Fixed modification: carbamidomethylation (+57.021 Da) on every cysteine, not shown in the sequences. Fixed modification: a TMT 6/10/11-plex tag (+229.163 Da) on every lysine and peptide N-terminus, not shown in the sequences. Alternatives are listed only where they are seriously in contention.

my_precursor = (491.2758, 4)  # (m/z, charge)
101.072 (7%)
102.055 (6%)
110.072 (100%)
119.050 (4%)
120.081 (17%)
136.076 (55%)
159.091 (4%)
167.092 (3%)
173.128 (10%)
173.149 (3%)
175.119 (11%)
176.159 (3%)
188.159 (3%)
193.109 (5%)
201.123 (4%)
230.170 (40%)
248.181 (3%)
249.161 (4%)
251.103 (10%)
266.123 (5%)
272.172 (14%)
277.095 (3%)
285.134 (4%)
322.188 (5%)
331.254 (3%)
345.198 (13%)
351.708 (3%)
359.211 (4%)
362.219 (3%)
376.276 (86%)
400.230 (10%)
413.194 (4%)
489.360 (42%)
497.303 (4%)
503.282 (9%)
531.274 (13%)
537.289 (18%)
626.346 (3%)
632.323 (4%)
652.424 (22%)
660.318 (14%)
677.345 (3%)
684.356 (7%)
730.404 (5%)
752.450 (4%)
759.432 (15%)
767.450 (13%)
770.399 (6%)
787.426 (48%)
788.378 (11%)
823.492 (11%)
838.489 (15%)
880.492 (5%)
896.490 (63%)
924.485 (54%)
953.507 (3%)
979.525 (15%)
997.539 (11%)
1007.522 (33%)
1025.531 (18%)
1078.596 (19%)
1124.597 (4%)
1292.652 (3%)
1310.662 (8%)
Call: RAGESGHTVADYLK, firm
PTMs: only the fixed ones
Precursor error: +0.2 ppm
Explained intensity: 71%
From protein: Dual specificity tyrosine-phosphorylation-regulated kinase 1A (DYRK1A, Q13627)
Position in protein: 438-451
Neutral mass: 1961.074 Da
Residues whose order the peaks leave open: R1-E4
Peaks accounted for: 102.055 [Imm-E], 110.072 [Imm-H], 136.076 [Imm-Y], 173.128 [internal-TV-CO], 201.123 [internal-TV], 230.170 [cleaved tag], 322.188 [b4++], 376.276 [y1+], 489.360 [y2+], 497.303 [b3-NH3+], 626.346 [b4-NH3+], 652.424 [y3+], 730.404 [b5+], 759.432 [a6+], 767.450 [y4+], 770.399 [b6-NH3+], 787.426 [b6+], 838.489 [y5+], 896.490 [a7+], 924.485 [b7+], 997.539 [a8+], 1007.522 [b8-H2O+], 1025.531 [b8+], 1124.597 [b9+], 1292.652 [b11-H2O+], 1310.662 [b11+]

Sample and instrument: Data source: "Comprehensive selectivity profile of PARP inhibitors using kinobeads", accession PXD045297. The sample was taken from Homo sapiens. Conditions of this sample: material: lysate mix of HEK293, K-562, HepG2 cells and placenta; method: kinobeads pull-down, TMT labelled. Digestion: trypsin.